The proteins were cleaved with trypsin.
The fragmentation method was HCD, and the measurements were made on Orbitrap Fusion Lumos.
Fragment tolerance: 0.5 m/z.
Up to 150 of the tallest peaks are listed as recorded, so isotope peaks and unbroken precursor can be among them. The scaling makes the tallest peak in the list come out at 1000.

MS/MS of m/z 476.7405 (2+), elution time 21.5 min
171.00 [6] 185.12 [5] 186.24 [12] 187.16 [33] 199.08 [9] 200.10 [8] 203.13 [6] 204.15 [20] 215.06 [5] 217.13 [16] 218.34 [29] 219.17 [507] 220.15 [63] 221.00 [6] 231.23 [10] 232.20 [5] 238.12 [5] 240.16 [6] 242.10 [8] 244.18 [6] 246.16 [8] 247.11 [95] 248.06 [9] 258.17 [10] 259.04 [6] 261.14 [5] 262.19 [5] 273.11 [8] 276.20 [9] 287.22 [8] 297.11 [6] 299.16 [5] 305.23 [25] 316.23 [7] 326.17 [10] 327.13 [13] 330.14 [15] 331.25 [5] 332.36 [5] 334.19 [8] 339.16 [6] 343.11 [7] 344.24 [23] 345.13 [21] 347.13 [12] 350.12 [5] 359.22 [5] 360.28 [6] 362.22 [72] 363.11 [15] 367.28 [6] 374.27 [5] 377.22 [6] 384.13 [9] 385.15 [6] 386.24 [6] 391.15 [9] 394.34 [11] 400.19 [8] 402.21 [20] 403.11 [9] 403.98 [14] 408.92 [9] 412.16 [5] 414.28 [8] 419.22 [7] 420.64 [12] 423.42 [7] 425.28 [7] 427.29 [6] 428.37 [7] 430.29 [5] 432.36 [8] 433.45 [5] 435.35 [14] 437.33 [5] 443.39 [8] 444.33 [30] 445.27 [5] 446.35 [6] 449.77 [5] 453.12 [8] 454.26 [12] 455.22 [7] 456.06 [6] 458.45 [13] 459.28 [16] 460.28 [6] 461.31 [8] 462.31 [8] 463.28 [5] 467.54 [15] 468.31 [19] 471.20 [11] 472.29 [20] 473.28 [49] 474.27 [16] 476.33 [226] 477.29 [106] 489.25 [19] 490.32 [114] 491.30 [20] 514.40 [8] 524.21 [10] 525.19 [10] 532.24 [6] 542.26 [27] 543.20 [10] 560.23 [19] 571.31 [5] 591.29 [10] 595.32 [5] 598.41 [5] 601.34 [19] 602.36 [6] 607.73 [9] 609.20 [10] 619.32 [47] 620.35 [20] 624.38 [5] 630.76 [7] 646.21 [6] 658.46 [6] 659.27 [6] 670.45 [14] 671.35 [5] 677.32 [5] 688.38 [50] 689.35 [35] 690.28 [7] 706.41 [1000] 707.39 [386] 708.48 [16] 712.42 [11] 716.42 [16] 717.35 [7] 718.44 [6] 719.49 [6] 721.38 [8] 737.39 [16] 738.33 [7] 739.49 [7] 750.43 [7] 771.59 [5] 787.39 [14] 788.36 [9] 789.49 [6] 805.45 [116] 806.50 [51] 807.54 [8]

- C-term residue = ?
  Lysine, i.e. K.

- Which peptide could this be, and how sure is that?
  FVSEQGSAK
Assignment confidence: 99%

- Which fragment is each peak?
  m/z 218.34: y2 +AK
m/z 305.23: y3 +S
m/z 362.22: y4 +G
m/z 490.32: y5 +Q
m/z 619.32: y6 +E
m/z 706.41: y7 +S
m/z 805.45: y8 +V
m/z 247.11: b2 +FV
m/z 344.24: y4-18
m/z 472.29: y5-18
m/z 473.28: y5-17
m/z 688.38: y7-18
m/z 219.17: a2
m/z 363.11: y4 isotope
m/z 474.27: y5-17 isotope
m/z 491.30: y5 isotope
m/z 707.39: y7 isotope